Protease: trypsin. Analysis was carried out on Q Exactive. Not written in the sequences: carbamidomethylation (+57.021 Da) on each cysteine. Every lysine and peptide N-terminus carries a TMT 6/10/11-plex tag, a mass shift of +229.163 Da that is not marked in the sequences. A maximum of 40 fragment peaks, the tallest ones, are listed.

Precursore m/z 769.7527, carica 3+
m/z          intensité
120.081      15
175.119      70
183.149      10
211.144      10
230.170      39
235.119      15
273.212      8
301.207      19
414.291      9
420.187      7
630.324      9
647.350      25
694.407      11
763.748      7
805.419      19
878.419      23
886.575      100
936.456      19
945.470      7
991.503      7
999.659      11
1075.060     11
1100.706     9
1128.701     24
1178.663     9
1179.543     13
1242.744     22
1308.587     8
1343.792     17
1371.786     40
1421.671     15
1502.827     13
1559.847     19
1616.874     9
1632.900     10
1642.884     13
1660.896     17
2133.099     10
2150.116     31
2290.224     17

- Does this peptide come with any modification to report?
  No reportable modification.

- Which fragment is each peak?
  y1	175.119
y5	647.350
y7	805.419
y8	936.456
y10	1179.543
y11	1308.587
y12	1421.671
b1	301.207
b2	414.291
b4	886.575
b5	999.659
b6	1128.701
b7	1242.744
b8	1371.786
b9	1502.827
b10	1559.847
b11	1660.896
y3-NH3	420.187
y5-NH3	630.324
b11-H2O	1642.884
a1	273.212
a6	1100.706
a8	1343.792
a11	1632.900
p-H2O+++	763.748
internal PL-CO	183.149
internal PL	211.144
imm F	120.081
whole tag	230.170

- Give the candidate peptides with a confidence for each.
  AIKDIENEMGTPLFDR (99%)

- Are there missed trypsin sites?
  Missed sites: 1, after K3.

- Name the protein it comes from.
  LysR family transcriptional regulator (HH313_002634, A0ABD7A4G5), residues 35 to 50; the same sequence is also encoded elsewhere (other genes: 5).